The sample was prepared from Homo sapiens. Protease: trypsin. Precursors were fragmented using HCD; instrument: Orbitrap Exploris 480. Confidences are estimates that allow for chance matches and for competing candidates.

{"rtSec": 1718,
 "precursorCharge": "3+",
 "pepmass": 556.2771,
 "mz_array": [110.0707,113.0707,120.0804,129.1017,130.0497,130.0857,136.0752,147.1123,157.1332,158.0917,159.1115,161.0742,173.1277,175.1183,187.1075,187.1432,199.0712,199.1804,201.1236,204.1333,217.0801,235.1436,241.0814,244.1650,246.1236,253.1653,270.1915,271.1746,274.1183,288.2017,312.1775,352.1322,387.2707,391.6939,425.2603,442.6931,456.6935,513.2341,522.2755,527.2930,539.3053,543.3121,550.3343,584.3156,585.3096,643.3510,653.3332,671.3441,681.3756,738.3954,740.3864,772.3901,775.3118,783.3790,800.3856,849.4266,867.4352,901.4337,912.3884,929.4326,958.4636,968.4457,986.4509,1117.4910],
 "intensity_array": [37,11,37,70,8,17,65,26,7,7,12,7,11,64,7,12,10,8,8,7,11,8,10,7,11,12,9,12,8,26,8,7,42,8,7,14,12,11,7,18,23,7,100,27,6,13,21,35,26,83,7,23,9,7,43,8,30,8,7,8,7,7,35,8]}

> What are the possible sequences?
- LRQEGSEEGMYVLR: near certain, 99%

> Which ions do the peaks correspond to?
136.0752 = imm(Y), 158.0917 = y1-NH3, 175.1183 = y1, 199.0712 = int(SE-H2O), 217.0801 = int(SE), 253.1653 = b2-NH3, 270.1915 = b2, 271.1746 = y2-NH3, 288.2017 = y2, 352.1322 = int(GMY), 387.2707 = y3, 391.6939 = b7-H2O²⁺, 527.2930 = b4, 550.3343 = y4, 584.3156 = b5, 643.3510 = a6, 653.3332 = b6-H2O, 671.3441 = b6, 681.3756 = y5, 738.3954 = y6, 772.3901 = a7, 800.3856 = b7, 849.4266 = y7-H2O, 867.4352 = y7, 901.4337 = a8, 929.4326 = b8, 968.4457 = b9-H2O, 986.4509 = b9, 1117.4910 = b10

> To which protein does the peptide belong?
Tyrosine-protein kinase JAK1 (JAK1, P23458), residues 453 to 466.

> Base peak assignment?
The ion y4 accounts for m/z 550.3343: the last 4 residues (YVLR), charge 1+.

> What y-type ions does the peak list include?
y1, y2, y3, y4, y5, y6 and y7.

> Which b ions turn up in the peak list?
b2, b4, b5, b6, b7, b8, b9 and b10.